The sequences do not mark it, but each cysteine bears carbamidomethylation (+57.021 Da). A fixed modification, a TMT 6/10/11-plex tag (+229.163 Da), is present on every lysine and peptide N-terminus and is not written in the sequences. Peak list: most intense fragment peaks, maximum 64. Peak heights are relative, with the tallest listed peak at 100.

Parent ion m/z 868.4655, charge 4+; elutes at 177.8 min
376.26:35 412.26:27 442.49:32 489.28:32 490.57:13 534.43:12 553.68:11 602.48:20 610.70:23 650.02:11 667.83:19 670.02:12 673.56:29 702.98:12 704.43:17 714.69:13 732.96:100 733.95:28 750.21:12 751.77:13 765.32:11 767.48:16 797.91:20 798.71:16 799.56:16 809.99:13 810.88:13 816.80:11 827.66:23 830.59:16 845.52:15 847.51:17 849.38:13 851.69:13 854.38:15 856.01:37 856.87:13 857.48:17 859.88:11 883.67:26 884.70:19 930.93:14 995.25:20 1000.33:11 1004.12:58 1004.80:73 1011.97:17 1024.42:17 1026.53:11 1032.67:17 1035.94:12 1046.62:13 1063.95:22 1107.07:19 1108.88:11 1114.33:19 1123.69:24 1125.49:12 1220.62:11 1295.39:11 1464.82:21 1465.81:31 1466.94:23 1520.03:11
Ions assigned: 376.26 y1, 442.49 y6 2+, 489.28 y2, 602.48 y3, 673.56 y4, 732.96 b10 2+, 750.21 y11 2+, 856.01 y13 2+, 883.67 y6, 1004.12 y16 2+, 1107.07 b17-H2O 2+, 1464.82 b10
Interpretation: LICFIDDLNMPQADPEETQQPIALLK, 90%
Elemental formula: C149[13C]8H254N34[15N]2O47S2
Error: +2.5 ppm
Matched intensity: 32%
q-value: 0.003
From protein: Dynein-1-alpha heavy chain (PAPYR_6141, A0ABQ8UIC2)
Position in protein: 2676-2701
Neutral mass: 3469.833 Da

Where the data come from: The material is from Paratrimastix pyriformis. Conditions of this sample: material: cells; tmt channels: differential centrifugation subcellular fractions (LOPIT). Digestion enzyme: trypsin. These are CID spectra acquired on Orbitrap Fusion. Fragment masses are of low resolution, good to about 0.5 m/z.